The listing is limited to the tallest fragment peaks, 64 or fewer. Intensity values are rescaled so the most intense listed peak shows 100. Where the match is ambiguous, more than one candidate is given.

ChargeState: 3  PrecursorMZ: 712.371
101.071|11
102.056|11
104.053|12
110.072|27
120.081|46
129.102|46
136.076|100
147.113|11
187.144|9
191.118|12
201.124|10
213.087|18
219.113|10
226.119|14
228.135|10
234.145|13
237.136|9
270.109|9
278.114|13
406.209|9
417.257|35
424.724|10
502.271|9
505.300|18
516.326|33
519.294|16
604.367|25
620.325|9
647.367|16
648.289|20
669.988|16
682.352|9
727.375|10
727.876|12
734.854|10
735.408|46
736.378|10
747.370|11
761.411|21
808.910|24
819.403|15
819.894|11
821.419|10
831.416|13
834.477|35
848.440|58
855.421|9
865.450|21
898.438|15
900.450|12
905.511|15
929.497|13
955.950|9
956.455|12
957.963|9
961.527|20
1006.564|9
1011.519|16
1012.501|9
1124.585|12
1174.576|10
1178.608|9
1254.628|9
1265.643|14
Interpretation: YNKLYTVEYLSNMVGGRK
Estimated probability: 0.99
Mods: none
Calculated mass: 2134.0881 Da
Cleavages seen: 12 of 17
Protein: Bleomycin hydrolase (BLMH, Q13867)
Location: 280-297
Measured neutral mass: 2134.091 Da
Order taken from the database: Y1-N2, T6-E8, G15-R17
Peak labels:
101.071|11 ?
102.056|11 imm. E
104.053|12 imm. M
110.072|27 ?
120.081|46 ?
129.102|46 y1-H2O+
136.076|100 imm. Y
147.113|11 y1+
187.144|9 ?
191.118|12 ?
201.124|10 int TV
213.087|18 ?
219.113|10 ?
226.119|14 ?
228.135|10 ?
234.145|13 ?
237.136|9 ?
270.109|9 ?
278.114|13 b2+
406.209|9 b3+
417.257|35 y4+
424.724|10 y8++
502.271|9 b4-NH3+
505.300|18 ?
516.326|33 y5+
519.294|16 b4+
604.367|25 ?
620.325|9 ?
647.367|16 y6+
648.289|20 ?
669.988|16 ?
682.352|9 b5+
727.375|10 y13++
727.876|12 y13++ isotope
734.854|10 ?
735.408|46 ?
736.378|10 ?
747.370|11 ?
761.411|21 y7+
808.910|24 y14++
819.403|15 ?
819.894|11 ?
821.419|10 ?
831.416|13 y8-NH3+
834.477|35 ?
848.440|58 y8+
855.421|9 ?
865.450|21 y15++
898.438|15 ?
900.450|12 ?
905.511|15 ?
929.497|13 y16++
955.950|9 ?
956.455|12 ?
957.963|9 ?
961.527|20 y9+
1006.564|9 ?
1011.519|16 b8+
1012.501|9 ?
1124.585|12 y10+
1174.576|10 b9+
1178.608|9 ?
1254.628|9 ?
1265.643|14 ?

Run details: The sample originates from Homo sapiens. Conditions of this sample: extract: whole proteome; method: triplex SILAC (light/medium/heavy), basic reversed-phase fractionation, Q Exactive; silac mix: light DMSO, medium lenalidomide 1 uM, heavy lenalidomide 10 uM; fraction: 06. The digest was prepared with trypsin. The technique used to fragment the peptides was HCD.